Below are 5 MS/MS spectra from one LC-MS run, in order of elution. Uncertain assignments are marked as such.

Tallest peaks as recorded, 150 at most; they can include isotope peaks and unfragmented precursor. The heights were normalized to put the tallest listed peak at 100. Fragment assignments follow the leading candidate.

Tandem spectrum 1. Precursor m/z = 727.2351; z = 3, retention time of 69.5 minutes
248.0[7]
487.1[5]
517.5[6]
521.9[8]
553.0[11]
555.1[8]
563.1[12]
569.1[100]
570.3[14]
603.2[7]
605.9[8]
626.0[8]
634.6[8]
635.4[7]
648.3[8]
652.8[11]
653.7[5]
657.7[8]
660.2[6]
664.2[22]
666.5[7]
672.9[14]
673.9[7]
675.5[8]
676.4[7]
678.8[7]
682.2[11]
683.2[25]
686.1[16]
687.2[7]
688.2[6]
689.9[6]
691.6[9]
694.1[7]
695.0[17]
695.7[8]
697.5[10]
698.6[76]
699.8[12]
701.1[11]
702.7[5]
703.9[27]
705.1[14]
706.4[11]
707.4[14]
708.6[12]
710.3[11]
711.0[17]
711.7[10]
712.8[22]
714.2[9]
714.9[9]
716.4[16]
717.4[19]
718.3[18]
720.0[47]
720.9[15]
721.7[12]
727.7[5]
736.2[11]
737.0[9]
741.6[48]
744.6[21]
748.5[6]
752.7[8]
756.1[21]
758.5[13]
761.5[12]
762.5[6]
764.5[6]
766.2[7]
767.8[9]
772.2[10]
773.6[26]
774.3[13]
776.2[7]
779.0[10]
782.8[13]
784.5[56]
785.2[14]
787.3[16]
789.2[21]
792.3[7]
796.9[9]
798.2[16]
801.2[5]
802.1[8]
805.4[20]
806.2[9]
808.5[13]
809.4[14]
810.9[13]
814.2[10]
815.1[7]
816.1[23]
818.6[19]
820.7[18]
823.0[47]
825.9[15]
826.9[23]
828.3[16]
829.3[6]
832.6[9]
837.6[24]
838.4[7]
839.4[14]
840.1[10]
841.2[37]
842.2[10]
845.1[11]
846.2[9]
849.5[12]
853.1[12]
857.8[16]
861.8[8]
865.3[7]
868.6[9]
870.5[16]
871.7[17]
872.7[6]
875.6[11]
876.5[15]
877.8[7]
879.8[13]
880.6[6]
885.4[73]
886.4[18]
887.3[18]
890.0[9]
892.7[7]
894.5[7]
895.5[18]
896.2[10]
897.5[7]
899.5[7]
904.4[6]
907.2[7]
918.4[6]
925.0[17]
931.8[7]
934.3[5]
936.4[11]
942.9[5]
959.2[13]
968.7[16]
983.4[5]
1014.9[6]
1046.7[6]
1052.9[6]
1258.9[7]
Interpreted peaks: no assignments
Best match: no peptide assigned

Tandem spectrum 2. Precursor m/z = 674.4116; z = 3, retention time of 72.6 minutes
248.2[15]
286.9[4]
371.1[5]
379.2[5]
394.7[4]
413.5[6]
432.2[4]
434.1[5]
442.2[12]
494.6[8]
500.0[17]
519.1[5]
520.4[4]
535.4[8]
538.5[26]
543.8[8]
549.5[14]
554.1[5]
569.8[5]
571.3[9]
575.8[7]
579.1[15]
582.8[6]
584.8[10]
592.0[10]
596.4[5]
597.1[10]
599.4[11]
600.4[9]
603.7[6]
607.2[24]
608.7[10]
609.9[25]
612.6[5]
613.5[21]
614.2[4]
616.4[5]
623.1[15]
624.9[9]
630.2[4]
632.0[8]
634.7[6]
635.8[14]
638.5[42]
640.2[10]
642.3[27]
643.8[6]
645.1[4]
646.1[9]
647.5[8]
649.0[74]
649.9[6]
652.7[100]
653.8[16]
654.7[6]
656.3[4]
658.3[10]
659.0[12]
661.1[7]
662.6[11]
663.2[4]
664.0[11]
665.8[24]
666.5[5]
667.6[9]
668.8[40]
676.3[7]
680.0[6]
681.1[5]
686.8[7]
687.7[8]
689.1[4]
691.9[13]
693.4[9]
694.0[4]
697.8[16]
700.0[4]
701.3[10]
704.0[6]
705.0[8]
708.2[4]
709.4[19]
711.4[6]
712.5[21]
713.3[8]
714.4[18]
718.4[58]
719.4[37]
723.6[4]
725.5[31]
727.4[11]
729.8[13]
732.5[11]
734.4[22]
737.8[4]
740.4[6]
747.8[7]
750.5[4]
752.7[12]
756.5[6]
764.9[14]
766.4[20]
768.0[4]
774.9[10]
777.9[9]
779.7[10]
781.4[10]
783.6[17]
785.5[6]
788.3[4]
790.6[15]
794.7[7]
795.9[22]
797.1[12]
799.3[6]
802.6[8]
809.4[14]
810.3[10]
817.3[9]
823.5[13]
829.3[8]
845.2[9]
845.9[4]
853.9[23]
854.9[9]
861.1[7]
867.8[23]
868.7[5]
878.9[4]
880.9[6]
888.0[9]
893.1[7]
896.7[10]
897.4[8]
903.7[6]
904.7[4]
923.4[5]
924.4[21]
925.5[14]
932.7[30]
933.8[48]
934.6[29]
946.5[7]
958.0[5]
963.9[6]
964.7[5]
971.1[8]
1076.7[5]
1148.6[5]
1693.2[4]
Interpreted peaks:
y6 718.4
y7²⁺ 538.5
y8²⁺ 607.2
y11²⁺ 794.7
b2 434.1
b5 809.4
b6 946.5
b7²⁺ 652.7
b12²⁺ 924.4
b8-H2O²⁺ 691.9
b11²⁺ or y12²⁺ 867.8
parent-H2O³⁺ 668.8
Best match: (tmt)-GFIYVHK(tmt)PPVHIR, less likely, 25%

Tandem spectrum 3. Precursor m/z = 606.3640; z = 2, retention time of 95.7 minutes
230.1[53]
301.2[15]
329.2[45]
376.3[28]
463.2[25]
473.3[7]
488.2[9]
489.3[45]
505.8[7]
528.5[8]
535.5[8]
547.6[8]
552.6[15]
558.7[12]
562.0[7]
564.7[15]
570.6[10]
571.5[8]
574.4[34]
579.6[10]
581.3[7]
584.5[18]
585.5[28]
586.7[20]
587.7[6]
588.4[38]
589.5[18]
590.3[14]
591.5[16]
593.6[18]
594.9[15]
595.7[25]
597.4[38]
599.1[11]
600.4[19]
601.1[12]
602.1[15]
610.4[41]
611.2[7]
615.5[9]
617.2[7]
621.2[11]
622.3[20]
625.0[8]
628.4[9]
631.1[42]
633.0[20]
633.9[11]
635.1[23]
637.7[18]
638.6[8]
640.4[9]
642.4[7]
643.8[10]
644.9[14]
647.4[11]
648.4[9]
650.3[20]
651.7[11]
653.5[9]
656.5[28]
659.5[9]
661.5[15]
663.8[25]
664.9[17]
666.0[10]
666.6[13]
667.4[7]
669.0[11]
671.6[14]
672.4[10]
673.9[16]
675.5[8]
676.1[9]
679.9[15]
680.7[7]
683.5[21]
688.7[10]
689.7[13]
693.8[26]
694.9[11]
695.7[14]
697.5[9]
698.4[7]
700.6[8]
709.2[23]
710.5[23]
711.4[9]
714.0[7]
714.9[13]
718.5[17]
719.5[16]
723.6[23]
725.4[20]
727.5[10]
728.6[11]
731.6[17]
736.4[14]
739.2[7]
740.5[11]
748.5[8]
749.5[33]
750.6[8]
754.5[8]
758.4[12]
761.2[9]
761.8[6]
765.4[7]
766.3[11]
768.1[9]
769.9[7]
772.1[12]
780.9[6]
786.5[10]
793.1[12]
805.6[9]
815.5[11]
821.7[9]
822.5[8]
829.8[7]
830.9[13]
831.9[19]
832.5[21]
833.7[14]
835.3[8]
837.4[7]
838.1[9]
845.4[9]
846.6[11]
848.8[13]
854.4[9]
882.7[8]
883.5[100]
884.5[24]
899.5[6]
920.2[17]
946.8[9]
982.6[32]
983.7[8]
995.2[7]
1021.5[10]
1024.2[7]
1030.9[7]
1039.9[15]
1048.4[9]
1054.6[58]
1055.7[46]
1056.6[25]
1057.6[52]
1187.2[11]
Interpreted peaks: no assignments
Best match: no peptide assigned

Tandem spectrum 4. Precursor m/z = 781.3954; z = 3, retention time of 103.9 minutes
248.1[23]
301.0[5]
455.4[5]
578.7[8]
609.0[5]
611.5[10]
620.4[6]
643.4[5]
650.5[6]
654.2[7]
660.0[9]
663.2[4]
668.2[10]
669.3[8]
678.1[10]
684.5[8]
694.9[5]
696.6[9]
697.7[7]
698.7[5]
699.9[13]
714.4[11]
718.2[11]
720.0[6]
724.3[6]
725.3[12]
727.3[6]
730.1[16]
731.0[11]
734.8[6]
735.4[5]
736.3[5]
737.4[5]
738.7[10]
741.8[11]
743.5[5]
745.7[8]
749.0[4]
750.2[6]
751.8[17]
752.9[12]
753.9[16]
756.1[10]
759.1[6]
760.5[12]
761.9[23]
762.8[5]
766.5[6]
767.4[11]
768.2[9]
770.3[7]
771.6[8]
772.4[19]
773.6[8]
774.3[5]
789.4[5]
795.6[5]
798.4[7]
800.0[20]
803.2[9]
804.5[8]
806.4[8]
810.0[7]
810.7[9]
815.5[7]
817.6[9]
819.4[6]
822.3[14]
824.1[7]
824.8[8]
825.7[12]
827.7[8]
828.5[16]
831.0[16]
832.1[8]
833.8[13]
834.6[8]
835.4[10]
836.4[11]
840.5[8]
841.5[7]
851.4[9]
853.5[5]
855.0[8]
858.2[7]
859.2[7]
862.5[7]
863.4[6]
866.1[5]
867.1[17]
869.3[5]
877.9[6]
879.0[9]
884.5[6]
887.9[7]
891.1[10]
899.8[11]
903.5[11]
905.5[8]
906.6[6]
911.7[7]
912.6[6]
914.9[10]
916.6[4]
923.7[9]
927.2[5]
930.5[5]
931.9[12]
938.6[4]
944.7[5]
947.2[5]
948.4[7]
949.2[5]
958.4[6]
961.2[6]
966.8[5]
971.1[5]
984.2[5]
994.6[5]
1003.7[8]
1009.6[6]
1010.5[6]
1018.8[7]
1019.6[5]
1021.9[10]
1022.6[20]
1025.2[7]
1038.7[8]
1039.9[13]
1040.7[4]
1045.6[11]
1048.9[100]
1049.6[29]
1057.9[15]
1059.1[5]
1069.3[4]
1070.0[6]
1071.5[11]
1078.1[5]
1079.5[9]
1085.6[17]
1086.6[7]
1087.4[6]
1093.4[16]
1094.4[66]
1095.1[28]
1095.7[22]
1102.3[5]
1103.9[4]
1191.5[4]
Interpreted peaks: no assignments
Best match: no reliable match

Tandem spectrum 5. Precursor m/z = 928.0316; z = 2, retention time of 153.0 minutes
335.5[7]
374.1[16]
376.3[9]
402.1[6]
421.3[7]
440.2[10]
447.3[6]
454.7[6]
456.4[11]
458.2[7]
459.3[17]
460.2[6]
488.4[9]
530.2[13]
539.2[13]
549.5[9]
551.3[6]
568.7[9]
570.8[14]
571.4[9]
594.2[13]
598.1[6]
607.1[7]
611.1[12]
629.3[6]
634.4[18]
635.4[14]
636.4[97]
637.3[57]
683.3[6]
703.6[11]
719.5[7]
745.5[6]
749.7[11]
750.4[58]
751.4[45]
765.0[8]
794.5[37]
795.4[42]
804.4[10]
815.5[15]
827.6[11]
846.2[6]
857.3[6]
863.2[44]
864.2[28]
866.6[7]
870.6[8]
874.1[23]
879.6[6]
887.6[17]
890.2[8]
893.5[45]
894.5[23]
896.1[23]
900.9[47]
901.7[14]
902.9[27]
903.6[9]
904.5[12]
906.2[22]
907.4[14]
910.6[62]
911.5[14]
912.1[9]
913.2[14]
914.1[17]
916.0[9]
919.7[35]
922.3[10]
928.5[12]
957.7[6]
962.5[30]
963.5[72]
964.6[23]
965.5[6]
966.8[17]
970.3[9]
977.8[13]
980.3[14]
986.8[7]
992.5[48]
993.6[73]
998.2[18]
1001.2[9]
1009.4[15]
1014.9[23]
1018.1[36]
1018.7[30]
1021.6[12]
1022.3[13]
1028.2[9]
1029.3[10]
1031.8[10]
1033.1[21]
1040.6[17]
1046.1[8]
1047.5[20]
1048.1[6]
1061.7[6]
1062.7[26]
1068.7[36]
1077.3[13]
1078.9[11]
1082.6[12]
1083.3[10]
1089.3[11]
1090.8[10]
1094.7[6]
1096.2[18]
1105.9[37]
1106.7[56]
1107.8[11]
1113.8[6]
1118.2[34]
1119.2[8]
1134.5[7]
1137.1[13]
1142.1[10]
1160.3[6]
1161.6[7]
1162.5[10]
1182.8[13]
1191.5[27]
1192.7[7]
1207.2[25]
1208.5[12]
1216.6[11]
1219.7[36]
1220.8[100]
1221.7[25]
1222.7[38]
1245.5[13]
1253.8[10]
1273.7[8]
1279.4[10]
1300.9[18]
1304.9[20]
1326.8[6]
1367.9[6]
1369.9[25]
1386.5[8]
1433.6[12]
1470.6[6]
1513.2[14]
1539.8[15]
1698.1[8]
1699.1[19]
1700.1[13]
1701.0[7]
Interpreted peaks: no assignments
Best match: no peptide assigned

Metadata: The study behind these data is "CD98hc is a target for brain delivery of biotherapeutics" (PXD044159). Sample: Homo sapiens. The study engineers an Fc-based transport vehicle binding CD98hc (SLC3A2) to carry antibodies across the blood-brain barrier, and characterises its kinetics and biodistribution in knock-in mice and cynomolgus monkeys. These runs are TMT-multiplexed proteomics of isolated brain vessels (capillaries), likely used to profile membrane transporter targets such as CD98hc at the blood-brain barrier. The runs are two TMT sets, each split into 8 high-pH fractions. Proteolysis: trypsin. Fragmentation was carried out by CID, with Orbitrap Fusion as the instrument. Fragment tolerance: 0.5 m/z.